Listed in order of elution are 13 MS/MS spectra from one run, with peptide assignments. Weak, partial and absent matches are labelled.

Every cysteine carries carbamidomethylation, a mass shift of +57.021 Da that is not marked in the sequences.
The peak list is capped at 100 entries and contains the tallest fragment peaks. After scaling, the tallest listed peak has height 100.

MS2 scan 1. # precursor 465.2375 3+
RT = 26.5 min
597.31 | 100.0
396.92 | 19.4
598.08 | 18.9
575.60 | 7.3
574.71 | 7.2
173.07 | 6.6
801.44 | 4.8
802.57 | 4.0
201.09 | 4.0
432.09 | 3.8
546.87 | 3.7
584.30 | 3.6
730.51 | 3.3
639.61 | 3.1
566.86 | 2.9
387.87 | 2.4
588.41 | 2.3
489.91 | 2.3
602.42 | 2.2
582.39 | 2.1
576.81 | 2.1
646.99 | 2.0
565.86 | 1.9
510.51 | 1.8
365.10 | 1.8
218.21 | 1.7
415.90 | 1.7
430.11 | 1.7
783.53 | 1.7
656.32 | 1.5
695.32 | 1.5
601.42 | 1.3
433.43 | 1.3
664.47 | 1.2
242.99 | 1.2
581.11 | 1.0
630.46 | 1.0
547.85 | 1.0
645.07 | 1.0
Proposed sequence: TVTNADGRTETTK
Posterior probability: 0.90
Other candidates: none
Matched peaks: 173.07 a2, 201.09 b2, 387.87 y7-H2O++, 396.92 y7++, 489.91 y9++, 546.87 y10++, 584.30 b6-H2O, 588.41 y11-H2O++, 597.31 y11++, 602.42 b6

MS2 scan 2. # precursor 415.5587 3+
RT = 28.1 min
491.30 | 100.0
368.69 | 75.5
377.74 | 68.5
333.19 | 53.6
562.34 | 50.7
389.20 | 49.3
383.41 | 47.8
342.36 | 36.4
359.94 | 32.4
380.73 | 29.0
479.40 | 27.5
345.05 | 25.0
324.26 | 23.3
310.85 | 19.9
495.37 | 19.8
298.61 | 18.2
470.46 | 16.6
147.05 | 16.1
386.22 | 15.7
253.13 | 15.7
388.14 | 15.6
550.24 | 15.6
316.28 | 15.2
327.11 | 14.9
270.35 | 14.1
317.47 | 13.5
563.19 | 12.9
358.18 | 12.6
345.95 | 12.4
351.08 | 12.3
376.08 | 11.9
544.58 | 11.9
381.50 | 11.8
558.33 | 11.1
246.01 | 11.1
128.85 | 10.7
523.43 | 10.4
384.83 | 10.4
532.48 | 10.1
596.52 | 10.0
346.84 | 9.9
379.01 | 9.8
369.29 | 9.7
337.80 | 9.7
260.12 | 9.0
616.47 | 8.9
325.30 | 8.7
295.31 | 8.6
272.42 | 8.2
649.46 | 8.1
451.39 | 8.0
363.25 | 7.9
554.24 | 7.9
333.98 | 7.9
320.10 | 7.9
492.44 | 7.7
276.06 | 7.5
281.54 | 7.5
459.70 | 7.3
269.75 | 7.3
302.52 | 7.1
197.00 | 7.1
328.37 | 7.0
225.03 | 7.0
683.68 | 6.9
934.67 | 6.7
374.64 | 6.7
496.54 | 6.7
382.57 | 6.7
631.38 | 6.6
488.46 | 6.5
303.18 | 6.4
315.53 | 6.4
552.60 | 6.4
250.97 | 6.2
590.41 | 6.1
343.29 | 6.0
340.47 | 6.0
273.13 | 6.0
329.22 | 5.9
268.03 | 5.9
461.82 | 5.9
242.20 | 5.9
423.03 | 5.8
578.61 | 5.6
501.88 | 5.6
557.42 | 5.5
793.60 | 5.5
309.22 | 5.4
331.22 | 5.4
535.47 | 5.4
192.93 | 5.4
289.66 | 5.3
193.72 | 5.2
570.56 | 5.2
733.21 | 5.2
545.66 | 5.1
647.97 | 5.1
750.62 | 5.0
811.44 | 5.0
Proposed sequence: IRPQTSASEKQ
Posterior probability: 0.98
Other candidates: none
Matched peaks: 147.05 y1, 242.20 a2, 270.35 b2, 333.19 b6-H2O++, 342.36 b6++, 368.69 b7-H2O++, 376.08 y7++, 377.74 b7++, 386.22 y3-H2O, 479.40 y9-H2O++, 488.46 y9++, 491.30 y4, 492.44 y4 M+1, 495.37 b4, 496.54 b4 M+1, 562.34 y5, 563.19 y5 M+1, 596.52 b5, 631.38 y6-H2O, 649.46 y6

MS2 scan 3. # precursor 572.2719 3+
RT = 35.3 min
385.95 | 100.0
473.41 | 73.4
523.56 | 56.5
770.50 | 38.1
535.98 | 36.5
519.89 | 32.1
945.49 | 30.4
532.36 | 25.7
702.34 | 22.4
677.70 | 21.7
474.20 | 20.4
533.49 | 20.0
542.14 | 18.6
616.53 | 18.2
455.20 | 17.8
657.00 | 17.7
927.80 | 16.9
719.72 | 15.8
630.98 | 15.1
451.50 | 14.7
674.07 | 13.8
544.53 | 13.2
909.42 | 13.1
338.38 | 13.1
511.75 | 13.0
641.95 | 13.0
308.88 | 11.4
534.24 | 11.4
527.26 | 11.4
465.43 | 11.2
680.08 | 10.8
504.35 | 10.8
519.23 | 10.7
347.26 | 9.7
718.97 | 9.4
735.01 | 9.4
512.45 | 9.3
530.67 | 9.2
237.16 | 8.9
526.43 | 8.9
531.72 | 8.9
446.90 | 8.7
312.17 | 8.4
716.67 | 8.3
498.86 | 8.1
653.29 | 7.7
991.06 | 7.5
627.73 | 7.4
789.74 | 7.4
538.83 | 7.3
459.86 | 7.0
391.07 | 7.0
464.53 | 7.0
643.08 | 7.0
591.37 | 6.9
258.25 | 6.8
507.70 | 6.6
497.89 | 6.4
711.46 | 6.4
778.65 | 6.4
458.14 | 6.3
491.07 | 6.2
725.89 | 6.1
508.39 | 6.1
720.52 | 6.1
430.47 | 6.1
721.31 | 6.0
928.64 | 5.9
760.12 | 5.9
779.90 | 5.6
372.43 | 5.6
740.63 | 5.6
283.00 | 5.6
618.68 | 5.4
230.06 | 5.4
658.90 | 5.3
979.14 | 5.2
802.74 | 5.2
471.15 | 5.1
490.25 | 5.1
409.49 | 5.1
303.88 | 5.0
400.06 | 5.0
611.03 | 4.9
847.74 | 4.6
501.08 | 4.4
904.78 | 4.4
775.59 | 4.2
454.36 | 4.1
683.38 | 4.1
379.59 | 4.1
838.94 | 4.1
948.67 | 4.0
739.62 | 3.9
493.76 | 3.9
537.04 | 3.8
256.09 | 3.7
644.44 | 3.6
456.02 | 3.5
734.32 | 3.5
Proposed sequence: GPHHLDNSSPGPGSEAR
Posterior probability: 0.30
Other candidates: none
Matched peaks: 308.88 y6++, 385.95 y8++, 519.23 y5, 616.53 y6, 770.50 y8, 945.49 b9

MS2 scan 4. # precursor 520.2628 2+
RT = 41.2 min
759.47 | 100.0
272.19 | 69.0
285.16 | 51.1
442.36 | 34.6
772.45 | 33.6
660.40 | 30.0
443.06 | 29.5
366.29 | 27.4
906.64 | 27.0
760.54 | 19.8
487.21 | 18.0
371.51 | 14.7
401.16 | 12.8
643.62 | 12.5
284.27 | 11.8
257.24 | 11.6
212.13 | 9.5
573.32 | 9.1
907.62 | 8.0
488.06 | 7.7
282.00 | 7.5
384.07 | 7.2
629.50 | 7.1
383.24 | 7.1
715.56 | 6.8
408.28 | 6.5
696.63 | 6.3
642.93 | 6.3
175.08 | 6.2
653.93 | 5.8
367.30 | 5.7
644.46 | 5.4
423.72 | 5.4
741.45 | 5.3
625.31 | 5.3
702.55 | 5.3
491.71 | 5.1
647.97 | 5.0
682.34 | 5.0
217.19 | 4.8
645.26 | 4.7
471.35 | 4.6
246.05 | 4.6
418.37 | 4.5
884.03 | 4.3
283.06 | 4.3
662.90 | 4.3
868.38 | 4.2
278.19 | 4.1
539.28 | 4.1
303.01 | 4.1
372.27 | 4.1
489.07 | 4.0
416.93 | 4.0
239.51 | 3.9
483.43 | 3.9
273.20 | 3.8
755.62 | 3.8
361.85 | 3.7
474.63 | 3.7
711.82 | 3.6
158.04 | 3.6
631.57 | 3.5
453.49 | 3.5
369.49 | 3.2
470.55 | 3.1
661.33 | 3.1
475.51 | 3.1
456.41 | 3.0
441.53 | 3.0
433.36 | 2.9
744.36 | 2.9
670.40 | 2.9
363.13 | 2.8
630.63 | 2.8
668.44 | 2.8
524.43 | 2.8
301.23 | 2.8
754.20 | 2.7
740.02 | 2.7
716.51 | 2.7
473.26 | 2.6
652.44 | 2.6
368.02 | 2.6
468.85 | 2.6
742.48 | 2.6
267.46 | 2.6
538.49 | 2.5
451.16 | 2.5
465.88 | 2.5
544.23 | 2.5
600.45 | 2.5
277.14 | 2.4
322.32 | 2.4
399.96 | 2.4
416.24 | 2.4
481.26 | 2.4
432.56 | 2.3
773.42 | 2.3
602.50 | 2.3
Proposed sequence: PSPTPSSGGPR
Posterior probability: 0.60
Other candidates: none
Matched peaks: 175.08 y1, 272.19 y2, 383.24 b4, 473.26 y5

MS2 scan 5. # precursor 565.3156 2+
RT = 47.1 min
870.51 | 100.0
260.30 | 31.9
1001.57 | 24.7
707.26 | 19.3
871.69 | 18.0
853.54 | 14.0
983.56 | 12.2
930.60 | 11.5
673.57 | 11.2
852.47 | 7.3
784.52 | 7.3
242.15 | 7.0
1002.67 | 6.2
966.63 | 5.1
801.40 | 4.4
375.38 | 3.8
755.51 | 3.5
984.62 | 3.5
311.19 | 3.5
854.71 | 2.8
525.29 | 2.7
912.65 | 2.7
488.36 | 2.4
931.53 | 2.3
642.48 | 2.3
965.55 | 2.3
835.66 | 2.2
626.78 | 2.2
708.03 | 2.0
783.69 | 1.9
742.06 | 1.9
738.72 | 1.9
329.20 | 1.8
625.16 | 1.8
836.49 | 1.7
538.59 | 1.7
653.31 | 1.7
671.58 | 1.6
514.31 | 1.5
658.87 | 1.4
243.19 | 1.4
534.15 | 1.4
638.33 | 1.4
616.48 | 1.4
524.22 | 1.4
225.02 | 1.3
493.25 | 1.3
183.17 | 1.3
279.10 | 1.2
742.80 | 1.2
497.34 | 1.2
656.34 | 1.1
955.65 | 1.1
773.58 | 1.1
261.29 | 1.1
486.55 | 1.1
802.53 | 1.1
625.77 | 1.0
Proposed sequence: KAEQGQLDIK
Posterior probability: 0.99
Other candidates: none
Matched peaks: 260.30 y2, 311.19 b3-H2O, 375.38 y3, 488.36 y4, 642.48 b6, 673.57 y6, 755.51 b7, 784.52 y7-NH3, 801.40 y7, 802.53 y7 M+1, 852.47 b8-H2O, 853.54 b8-NH3, 854.71 b8-NH3 M+1, 870.51 b8, 871.69 b8 M+1, 912.65 y8-H2O, 930.60 y8, 931.53 y8 M+1, 965.55 b9-H2O, 966.63 b9-NH3, 983.56 b9, 1001.57 y9, 1002.67 y9 M+1

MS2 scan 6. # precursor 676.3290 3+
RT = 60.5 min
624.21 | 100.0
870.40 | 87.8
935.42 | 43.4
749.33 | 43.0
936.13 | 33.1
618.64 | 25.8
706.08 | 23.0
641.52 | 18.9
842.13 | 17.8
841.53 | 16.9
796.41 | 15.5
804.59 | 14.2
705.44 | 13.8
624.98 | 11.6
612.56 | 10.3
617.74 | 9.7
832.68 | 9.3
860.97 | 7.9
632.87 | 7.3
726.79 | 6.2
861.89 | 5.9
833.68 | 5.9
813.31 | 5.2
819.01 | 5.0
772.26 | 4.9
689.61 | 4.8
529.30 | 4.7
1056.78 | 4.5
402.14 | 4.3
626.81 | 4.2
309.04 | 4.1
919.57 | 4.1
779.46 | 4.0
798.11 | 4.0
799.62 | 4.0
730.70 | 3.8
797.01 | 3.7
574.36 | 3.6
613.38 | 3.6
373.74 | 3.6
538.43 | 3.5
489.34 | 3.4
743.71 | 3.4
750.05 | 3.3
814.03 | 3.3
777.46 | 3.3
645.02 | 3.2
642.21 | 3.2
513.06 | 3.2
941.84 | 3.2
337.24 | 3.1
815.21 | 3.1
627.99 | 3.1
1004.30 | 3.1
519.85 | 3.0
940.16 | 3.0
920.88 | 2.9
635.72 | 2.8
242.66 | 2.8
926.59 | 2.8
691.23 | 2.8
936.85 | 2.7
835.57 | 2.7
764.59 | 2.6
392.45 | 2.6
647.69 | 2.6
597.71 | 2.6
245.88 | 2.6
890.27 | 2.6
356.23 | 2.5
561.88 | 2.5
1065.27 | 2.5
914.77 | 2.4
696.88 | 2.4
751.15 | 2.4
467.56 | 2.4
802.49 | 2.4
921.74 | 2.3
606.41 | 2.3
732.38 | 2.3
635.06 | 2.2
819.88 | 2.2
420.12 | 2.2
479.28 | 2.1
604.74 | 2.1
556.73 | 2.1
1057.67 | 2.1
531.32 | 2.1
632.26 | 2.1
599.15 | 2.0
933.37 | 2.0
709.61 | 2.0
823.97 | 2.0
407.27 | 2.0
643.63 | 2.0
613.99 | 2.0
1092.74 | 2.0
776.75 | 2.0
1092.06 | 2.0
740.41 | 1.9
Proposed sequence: unassigned

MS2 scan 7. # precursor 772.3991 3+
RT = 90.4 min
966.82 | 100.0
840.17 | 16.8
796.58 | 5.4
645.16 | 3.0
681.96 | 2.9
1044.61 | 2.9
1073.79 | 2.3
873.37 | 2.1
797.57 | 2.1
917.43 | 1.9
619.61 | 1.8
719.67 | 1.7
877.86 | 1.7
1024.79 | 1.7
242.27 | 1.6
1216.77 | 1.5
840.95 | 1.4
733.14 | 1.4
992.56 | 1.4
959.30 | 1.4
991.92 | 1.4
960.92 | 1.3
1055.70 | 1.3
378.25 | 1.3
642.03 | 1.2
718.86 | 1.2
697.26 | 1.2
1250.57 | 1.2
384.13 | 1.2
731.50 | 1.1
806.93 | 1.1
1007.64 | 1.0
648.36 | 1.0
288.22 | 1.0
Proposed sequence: AALQPGVSPPAYDEPEAPRPPR
Posterior probability: 0.60
Other candidates: none
Matched peaks: 796.58 y14++, 840.17 y15++, 966.82 y18++

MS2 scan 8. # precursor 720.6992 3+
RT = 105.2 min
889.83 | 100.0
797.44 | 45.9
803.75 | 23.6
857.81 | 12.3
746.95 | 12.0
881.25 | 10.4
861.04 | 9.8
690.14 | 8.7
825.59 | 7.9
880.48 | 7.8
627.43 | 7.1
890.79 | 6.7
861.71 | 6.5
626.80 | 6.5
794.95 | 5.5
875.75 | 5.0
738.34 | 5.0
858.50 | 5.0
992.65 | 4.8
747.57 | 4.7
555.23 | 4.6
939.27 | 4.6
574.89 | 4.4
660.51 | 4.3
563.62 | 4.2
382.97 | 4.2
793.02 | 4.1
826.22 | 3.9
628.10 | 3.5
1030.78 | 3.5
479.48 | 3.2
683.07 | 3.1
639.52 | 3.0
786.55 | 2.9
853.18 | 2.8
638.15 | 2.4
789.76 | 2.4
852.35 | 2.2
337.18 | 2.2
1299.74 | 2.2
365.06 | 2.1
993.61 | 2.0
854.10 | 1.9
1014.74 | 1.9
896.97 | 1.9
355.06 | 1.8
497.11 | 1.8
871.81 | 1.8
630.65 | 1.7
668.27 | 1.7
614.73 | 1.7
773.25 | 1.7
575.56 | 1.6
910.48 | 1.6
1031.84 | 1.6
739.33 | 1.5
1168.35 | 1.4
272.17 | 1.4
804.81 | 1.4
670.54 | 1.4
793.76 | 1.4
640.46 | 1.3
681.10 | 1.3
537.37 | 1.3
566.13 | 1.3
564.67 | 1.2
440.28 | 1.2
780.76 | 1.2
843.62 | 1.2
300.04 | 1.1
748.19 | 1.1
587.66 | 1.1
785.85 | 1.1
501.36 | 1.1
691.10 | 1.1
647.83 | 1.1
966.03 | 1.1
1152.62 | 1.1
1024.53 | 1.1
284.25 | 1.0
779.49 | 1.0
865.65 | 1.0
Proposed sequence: (-17.03)-QATVGDINTERPGMLDFKGK
Posterior probability: 0.99
Other candidates: none
Matched peaks: 479.48 y4, 555.23 b6, 574.89 y10++, 639.52 y11++, 690.14 y12++, 746.95 y13++, 803.75 y14++, 861.04 y15++, 880.48 y16-H2O++, 881.25 y16-NH3++, 889.83 y16++, 939.27 y17++, 992.65 y9, 993.61 y9 M+1

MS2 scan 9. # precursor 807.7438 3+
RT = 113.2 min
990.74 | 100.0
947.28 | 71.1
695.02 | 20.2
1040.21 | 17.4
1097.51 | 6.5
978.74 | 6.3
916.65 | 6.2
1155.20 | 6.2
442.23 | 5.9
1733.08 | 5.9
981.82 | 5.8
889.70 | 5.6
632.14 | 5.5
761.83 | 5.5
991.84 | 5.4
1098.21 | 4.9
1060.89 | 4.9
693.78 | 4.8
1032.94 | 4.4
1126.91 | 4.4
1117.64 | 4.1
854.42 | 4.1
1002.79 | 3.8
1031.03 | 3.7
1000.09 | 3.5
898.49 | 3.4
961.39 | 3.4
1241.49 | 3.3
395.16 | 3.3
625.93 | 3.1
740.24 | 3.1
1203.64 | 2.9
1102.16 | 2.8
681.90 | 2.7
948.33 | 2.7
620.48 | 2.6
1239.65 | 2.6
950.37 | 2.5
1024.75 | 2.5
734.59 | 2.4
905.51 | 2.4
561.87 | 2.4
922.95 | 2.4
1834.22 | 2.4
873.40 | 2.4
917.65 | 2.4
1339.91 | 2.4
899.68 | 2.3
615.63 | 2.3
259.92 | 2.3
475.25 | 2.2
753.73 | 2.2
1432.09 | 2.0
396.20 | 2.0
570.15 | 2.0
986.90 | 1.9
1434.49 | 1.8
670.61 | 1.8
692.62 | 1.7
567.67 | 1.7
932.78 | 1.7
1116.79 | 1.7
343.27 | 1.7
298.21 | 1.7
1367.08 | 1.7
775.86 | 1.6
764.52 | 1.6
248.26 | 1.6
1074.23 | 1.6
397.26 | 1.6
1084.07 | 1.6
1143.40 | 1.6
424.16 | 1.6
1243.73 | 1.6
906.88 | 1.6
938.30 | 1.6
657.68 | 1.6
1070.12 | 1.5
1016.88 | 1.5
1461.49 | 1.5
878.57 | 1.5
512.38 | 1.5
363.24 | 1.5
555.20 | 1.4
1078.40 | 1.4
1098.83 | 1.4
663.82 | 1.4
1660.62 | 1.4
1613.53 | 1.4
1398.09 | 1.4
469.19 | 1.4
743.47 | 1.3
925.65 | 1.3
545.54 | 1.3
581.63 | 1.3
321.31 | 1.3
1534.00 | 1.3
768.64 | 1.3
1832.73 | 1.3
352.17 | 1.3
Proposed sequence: LGGDVSPTQIDVSQFGSLKEDTK
Posterior probability: 0.90
Other candidates: none
Matched peaks: 442.23 b5, 475.25 y4-NH3, 898.49 y16++, 947.28 y17++, 990.74 y18++, 1031.03 y19-H2O++, 1040.21 y19++, 1097.51 y20++, 1239.65 y11

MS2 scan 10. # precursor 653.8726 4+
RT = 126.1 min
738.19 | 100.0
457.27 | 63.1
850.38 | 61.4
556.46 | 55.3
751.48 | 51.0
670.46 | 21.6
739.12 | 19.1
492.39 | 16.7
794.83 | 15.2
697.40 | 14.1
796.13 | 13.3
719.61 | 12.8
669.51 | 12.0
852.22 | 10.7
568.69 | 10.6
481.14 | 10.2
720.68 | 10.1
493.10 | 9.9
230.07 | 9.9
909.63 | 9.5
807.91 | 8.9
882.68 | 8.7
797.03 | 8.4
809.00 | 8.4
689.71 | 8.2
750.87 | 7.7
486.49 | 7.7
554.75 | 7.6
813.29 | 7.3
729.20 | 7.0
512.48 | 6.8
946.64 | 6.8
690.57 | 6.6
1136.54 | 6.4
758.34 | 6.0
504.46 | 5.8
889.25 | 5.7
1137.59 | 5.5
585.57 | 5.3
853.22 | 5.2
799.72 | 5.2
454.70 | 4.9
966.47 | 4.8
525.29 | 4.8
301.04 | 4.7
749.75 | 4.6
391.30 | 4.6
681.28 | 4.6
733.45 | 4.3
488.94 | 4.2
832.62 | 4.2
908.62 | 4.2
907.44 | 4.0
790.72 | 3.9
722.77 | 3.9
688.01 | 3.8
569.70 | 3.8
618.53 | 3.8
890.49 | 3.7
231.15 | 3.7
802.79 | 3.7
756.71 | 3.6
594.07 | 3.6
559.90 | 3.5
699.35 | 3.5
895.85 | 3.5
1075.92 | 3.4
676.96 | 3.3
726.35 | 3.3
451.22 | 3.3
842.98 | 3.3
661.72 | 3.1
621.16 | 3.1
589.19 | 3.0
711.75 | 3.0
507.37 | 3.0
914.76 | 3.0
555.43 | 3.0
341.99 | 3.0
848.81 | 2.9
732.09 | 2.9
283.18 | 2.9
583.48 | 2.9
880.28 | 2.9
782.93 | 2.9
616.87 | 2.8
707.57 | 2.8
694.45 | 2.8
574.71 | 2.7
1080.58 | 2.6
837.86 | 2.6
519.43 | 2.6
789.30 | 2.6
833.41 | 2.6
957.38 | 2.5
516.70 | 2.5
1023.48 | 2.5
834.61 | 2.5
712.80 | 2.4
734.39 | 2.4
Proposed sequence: no peptide assigned

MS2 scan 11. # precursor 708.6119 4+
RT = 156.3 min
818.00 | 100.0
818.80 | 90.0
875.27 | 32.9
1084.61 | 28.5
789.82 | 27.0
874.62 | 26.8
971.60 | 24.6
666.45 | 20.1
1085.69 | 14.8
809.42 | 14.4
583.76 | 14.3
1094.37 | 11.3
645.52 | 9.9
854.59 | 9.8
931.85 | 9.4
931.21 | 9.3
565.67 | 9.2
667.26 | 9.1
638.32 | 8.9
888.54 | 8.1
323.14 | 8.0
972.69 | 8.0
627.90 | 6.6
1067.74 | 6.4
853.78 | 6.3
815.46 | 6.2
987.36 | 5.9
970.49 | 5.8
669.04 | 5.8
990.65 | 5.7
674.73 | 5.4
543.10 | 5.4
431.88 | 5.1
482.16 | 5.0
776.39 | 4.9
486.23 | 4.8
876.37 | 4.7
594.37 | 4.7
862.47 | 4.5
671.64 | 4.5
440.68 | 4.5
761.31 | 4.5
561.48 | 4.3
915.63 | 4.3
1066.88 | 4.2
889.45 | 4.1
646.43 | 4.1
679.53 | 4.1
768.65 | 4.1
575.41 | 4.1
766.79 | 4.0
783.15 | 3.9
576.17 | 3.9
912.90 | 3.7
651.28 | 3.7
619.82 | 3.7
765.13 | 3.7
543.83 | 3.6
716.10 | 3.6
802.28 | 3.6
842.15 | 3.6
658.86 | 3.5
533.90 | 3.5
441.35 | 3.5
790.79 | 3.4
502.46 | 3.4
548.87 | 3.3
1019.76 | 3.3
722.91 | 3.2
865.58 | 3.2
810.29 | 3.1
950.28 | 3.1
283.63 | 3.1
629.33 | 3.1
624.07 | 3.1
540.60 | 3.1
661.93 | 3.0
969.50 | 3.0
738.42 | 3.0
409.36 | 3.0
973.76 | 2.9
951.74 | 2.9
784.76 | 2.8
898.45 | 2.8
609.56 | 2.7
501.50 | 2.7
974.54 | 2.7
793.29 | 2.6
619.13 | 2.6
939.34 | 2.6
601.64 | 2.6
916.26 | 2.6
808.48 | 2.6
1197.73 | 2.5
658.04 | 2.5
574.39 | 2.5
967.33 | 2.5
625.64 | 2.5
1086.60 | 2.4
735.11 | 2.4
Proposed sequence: (-17.03)-QVGNKTECALLGFVSDLKQDYHAVR
Posterior probability: 0.90
Other candidates: none
Matched peaks: 565.67 y9++, 583.76 y15+++, 645.52 y5, 646.43 y5 M+1, 666.45 y11++, 789.82 y13++, 818.00 y14++, 874.62 y15++ or y23+++, 888.54 y7, 889.45 y7 M+1, 931.21 y16++, 971.60 b9, 1084.61 b10, 1085.69 b10 M+1, 1094.37 b20++, 1197.73 b11

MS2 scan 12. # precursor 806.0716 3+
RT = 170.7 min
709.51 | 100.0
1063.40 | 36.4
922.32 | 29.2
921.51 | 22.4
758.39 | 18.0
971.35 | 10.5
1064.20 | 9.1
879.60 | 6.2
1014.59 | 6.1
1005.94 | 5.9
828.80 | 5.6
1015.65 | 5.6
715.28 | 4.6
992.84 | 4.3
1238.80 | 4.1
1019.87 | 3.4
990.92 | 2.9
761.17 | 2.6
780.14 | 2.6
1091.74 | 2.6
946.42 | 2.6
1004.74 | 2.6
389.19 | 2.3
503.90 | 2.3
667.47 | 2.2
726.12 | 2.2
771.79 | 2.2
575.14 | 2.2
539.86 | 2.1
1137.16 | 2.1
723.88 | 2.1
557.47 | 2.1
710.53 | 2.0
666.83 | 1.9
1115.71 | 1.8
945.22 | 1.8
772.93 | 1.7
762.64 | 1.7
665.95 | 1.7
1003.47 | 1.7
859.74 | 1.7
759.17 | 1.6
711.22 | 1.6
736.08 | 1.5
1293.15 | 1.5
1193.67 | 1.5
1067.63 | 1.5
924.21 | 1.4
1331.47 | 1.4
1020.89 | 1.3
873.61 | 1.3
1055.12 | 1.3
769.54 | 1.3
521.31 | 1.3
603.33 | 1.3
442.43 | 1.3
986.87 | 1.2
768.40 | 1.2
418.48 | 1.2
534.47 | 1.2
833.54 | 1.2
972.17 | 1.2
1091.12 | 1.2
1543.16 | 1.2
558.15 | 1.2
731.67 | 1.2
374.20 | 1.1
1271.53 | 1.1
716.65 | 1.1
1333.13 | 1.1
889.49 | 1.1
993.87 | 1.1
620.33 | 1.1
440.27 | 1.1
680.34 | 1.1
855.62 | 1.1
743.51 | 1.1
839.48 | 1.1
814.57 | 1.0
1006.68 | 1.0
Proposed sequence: GSFPSVWNPITYLDHNNLWR
Posterior probability: 0.95
Other candidates: none
Matched peaks: 389.19 b4, 575.14 b6, 709.51 y17+++, 758.39 y18+++, 761.17 b7, 771.79 y12++, 828.80 y13++, 921.51 y14++, 971.35 y15++, 1014.59 y16++, 1063.40 y17++

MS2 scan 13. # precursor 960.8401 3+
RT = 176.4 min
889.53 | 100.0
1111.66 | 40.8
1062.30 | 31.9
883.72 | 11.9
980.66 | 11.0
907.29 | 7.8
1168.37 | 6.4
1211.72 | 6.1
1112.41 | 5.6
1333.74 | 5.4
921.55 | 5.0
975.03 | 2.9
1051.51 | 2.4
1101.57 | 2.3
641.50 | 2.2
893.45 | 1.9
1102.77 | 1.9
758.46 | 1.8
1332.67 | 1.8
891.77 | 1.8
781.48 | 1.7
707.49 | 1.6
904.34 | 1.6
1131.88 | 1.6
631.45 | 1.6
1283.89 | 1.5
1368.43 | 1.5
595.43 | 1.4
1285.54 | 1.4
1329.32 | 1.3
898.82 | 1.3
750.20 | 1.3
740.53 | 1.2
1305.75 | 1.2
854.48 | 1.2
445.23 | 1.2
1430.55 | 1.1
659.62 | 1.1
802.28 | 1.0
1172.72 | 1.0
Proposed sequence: DVPFSIVYFPLFANLNELGRPASGEK
Posterior probability: 0.90
Other candidates: none
Matched peaks: 641.50 b6-H2O, 883.72 y24-H2O+++, 889.53 y24+++, 907.29 y17++, 921.55 b8, 975.03 b17-H2O++, 980.66 y18++, 1051.51 b9-NH3, 1062.30 y19++, 1111.66 y20++, 1168.37 y21++, 1211.72 y22++, 1333.74 y24++

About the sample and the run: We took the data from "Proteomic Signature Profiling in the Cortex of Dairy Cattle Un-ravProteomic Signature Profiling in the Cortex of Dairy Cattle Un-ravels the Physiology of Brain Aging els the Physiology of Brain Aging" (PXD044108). The biological material was derived from Bos taurus. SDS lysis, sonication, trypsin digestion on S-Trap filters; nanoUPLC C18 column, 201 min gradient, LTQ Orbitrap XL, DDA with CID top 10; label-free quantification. Conditions of this sample: material: brain cortex; health: healthy; treatment: aged (16-24 years). For digestion, trypsin was used. The fragmentation method was CID. Fragments were measured at unit resolution, so match them within 0.5 m/z.